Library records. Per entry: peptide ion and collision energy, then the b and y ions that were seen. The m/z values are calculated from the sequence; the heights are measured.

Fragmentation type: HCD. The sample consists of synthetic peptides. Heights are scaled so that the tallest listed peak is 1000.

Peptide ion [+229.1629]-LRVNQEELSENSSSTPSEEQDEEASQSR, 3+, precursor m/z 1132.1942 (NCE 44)
175.119 <350> = y1
262.151 <140> = y2
343.254 <170> = b1
356.737 <70> = b4++
390.210 <100> = y3
420.766 <100> = b5++
477.242 <290> = y4
485.288 <440> = b6++
499.355 <160> = b2
548.279 <560> = y5
549.809 <1000> = b7++
598.424 <70> = b3
606.351 <370> = b8++
649.867 <250> = b9++
677.321 <380> = y6
712.467 <220> = b4
714.388 <310> = b10++
771.410 <190> = b11++
806.364 <770> = y7
840.525 <130> = b5
921.391 <280> = y8
969.568 <280> = b6
1049.449 <240> = y9
1098.610 <650> = b7
1178.492 <210> = y10
1211.695 <160> = b8
1298.727 <90> = b9
1307.535 <70> = y11
1394.567 <200> = y12
1427.769 <130> = b10
1491.619 <380> = y13

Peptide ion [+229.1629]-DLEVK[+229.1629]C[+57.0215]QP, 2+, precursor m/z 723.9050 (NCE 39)
116.071 <60> = y1
345.197 <1000> = b1
404.160 <30> = y3
458.281 <300> = b2
522.329 <320> = b5++
587.324 <930> = b3
602.344 <310> = b6++
666.373 <390> = b7++
686.392 <360> = b4
761.418 <160> = y4
860.486 <100> = y5
989.529 <50> = y6
1043.650 <20> = b5
1102.613 <90> = y7

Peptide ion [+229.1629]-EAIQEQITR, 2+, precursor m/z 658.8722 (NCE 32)
175.119 <1000> = y1
276.167 <160> = y2
359.213 <790> = b1
389.251 <70> = y3
430.250 <650> = b2
517.309 <530> = y4
543.334 <810> = b3
646.352 <130> = y5
671.393 <630> = b4
774.410 <290> = y6
800.435 <620> = b5
887.495 <170> = y7
928.494 <450> = b6
958.532 <340> = y8
1041.578 <90> = b7
1142.625 <170> = b8

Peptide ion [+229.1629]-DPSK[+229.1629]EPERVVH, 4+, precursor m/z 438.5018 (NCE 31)
156.077 <570> = y1
255.145 <40> = y2
255.661 <50> = y4++
345.197 <740> = b1
354.214 <20> = y3
368.709 <640> = y6++
442.250 <50> = b2
443.774 <450> = b4++
466.598 <260> = b8+++
469.603 <1000> = y10+++
499.621 <290> = b9+++
508.295 <930> = b5++
510.315 <30> = y4
532.643 <870> = b10+++
611.859 <40> = y8++
621.343 <40> = b7++
639.357 <30> = y5
655.375 <60> = y9++
703.901 <20> = y10++
736.410 <210> = y6
865.453 <10> = y7

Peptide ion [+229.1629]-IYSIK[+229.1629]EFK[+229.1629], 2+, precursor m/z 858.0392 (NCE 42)
343.254 <1000> = b1
376.276 <510> = y1
505.326 <110> = y4++
506.318 <570> = b2
523.344 <490> = y2
561.868 <50> = y5++
593.350 <780> = b3
596.871 <60> = b6++
652.387 <320> = y3
686.916 <50> = y7++
706.434 <230> = b4
1009.645 <260> = y4
1063.692 <150> = b5
1122.729 <60> = y5
1192.734 <110> = b6
1209.761 <60> = y6
1372.824 <130> = y7

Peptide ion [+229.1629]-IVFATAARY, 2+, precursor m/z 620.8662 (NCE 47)
182.081 <50> = y1
338.182 <110> = y2
343.254 <1000> = b1
409.219 <80> = y3
442.323 <980> = b2
480.257 <80> = y4
581.304 <80> = y5
589.391 <1000> = b3
652.341 <130> = y6
660.428 <810> = b4
761.476 <390> = b5
799.410 <170> = y7
832.513 <100> = b6
898.478 <220> = y8
903.550 <100> = b7

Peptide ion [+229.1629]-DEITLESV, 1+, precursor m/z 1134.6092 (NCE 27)
345.197 <130> = b1
474.240 <290> = b2
587.324 <490> = b3
688.371 <500> = b4
801.456 <600> = b5
930.498 <1000> = b6
1017.530 <390> = b7

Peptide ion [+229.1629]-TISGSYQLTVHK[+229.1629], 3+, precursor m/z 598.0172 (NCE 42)
257.171 <600> = y2++
306.705 <70> = y3++
331.218 <170> = b1
376.276 <1000> = y1
413.771 <20> = y5++
444.302 <210> = b2
513.335 <900> = y2
531.334 <160> = b3
588.355 <290> = b4
612.403 <270> = y3
675.387 <880> = b5
713.451 <210> = y4
826.535 <80> = y5
838.451 <290> = b6
966.509 <280> = b7
1079.593 <30> = b8

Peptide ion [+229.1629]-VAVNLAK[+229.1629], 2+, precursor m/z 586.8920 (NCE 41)
329.239 <560> = b1
376.276 <1000> = y1
400.276 <660> = b2
447.313 <420> = y2
499.344 <320> = b3
560.397 <190> = y3
613.387 <410> = b4
674.440 <250> = y4
726.471 <230> = b5
773.508 <130> = y5
797.508 <130> = b6
844.545 <320> = y6

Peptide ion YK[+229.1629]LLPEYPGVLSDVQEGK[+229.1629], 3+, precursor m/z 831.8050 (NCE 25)
345.703 <60> = y4++
376.276 <240> = y1
395.237 <30> = y5++
433.297 <760> = y2
487.300 <70> = b6++
496.267 <50> = y7++
521.328 <60> = b2
552.809 <60> = y8++
562.340 <520> = y3
568.831 <370> = b7++
602.343 <30> = y9++
617.358 <110> = b8++
634.413 <130> = b3
645.868 <150> = b9++
679.380 <1000> = y11++
690.398 <860> = y4
695.403 <770> = b10++
747.497 <830> = b4
751.945 <390> = b11++
760.912 <160> = y12++
789.467 <340> = y5
795.461 <150> = b12++
852.974 <330> = b13++
873.959 <290> = y14++
902.508 <200> = b14++
904.494 <390> = y6
966.538 <100> = b15++
973.592 <250> = b6
991.526 <710> = y7
1031.059 <120> = b16++
1059.570 <60> = b17++
1104.610 <480> = y8
1136.655 <940> = b7
1203.678 <40> = y9
1260.700 <100> = y10
1290.729 <50> = b9
1357.752 <460> = y11
1389.798 <120> = b10
1502.882 <70> = b11
1704.941 <30> = b13
1746.911 <40> = y14

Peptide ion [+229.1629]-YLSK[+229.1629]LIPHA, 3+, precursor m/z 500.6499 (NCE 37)
227.114 <130> = y2
324.167 <160> = y3
393.234 <30> = b1
475.807 <620> = b4++
506.318 <20> = b2
532.349 <1000> = b5++
588.891 <590> = b6++

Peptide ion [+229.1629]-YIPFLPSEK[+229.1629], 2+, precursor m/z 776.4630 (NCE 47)
376.276 <200> = y1
393.234 <1000> = b1
505.318 <70> = y2
506.318 <280> = b2
592.350 <80> = y3
603.370 <20> = b3
689.403 <350> = y4
750.439 <40> = b4
802.487 <40> = y5
949.556 <10> = y6
1046.608 <20> = y7